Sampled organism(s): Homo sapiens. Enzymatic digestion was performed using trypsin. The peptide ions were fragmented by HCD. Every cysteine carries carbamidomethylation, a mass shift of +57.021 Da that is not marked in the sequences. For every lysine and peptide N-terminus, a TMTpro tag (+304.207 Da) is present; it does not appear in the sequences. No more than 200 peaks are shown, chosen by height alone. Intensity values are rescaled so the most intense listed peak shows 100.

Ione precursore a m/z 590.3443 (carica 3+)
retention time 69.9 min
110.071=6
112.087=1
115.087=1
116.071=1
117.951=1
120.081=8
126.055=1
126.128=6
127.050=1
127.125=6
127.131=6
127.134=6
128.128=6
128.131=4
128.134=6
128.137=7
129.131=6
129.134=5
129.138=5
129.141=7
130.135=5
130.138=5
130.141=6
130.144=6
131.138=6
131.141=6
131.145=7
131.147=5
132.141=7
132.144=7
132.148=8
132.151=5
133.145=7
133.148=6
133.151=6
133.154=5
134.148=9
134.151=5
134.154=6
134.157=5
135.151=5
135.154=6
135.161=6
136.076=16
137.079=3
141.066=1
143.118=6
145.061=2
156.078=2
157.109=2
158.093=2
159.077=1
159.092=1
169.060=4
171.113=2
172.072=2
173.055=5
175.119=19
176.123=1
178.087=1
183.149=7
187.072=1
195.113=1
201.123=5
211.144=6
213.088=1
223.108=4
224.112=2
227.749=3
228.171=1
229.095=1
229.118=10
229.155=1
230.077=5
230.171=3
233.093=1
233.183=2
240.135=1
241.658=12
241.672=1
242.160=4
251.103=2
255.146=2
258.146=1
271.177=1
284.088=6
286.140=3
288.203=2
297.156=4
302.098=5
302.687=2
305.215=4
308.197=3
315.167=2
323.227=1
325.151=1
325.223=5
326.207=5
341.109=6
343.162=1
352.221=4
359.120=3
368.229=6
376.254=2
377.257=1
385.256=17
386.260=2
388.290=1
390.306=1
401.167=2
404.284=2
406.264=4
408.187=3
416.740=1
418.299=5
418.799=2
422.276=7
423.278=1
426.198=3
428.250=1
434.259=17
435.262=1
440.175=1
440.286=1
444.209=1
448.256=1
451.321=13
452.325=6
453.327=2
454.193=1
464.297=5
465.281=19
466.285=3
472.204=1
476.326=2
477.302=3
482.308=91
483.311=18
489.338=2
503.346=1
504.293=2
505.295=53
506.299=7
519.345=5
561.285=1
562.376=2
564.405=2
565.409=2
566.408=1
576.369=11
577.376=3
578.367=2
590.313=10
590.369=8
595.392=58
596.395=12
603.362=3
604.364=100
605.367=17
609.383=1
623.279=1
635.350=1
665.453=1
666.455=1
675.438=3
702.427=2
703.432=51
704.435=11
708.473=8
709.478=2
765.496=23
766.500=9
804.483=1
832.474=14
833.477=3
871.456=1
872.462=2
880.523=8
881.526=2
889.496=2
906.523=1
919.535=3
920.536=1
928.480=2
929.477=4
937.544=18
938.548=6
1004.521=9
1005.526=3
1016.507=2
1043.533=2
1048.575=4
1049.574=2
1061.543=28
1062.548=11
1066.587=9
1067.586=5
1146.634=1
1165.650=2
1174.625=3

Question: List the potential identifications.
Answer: EAVVEGDGILPPLR
Est. probability: 99%
Competing matches: none found

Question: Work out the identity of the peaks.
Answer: 112.087 R-NH3 immonium, 126.128 reporter, 127.125 reporter, 127.131 reporter, 127.134 reporter, 128.128 reporter, 128.131 reporter, 128.134 reporter, 128.137 reporter, 129.131 reporter, 129.134 reporter, 129.138 reporter, 129.141 reporter, 130.135 reporter, 130.138 reporter, 130.141 reporter, 130.144 reporter, 131.138 reporter, 131.141 reporter, 131.145 reporter, 131.147 reporter, 132.141 reporter, 132.144 reporter, 132.148 reporter, 132.151 reporter, 133.145 reporter, 133.148 reporter, 133.151 reporter, 133.154 reporter, 134.148 reporter, 134.151 reporter, 134.154 reporter, 134.157 reporter, 135.151 reporter, 135.154 reporter, 135.161 reporter, 143.118 int AV-CO, 145.061 int GD-CO, 157.109 y1-H2O, 158.093 y1-NH3, 159.077 int EG-CO, 169.060 int EG-H2O, 171.113 int AV, 173.055 int GD, 175.119 y1, 176.123 y1 M+1, 183.149 int LP-CO, 187.072 int EG, 195.113 int PP, 201.123 int VE-CO, 211.144 int LP, 229.118 int VE, 230.077 int GDG, 241.658 y4++, 242.160 y4++ M+1, 271.177 y2-NH3, 284.088 int EGD-H2O, 286.140 int VEG, 288.203 y2, 302.098 int EGD, 305.215 whole tag, 308.197 int LPP, 343.162 int GDGI, 359.120 int EGDG, 368.229 y3-NH3, 385.256 y3, 386.260 y3 M+1, 401.167 int VEGD, 406.264 a1, 434.259 b1, 435.262 b1 M+1, 464.297 y4-H2O, 465.281 y4-NH3, 466.285 y4-NH3 M+1, 477.302 a2, 482.308 y4, 483.311 y4 M+1, 505.295 b2, 506.299 b2 M+1, 576.369 a3, 577.376 a3 M+1, 578.367 y5-NH3, 595.392 y5, 596.395 y5 M+1, 604.364 b3, 605.367 b3 M+1, 675.438 a4, 703.432 b4, 704.435 b4 M+1, 708.473 y6, 709.478 y6 M+1, 765.496 y7, 766.500 y7 M+1, 804.483 a5, 832.474 b5, 833.477 b5 M+1, 880.523 y8, 881.526 y8 M+1, 889.496 b6, 919.535 y9-H2O, 920.536 y9-H2O M+1, 937.544 y9, 938.548 y9 M+1, 1004.521 b7, 1005.526 b7 M+1, 1043.533 b8-H2O, 1048.575 y10-H2O, 1049.574 y10-H2O M+1, 1061.543 b8, 1062.548 b8 M+1, 1066.587 y10, 1067.586 y10 M+1, 1146.634 a9, 1165.650 y11, 1174.625 b9

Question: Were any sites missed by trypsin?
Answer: The peptide contains none.

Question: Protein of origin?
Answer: Zinc finger CCCH-type with G patch domain-containing protein (ZGPAT, Q8N5A5), residues 257 to 270.

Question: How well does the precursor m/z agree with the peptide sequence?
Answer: The theoretical m/z is 590.3425, which gives an error of +3.1 ppm.

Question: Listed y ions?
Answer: y1, y2, y3, y4, y5, y6, y7, y8, y9, y10 and y11.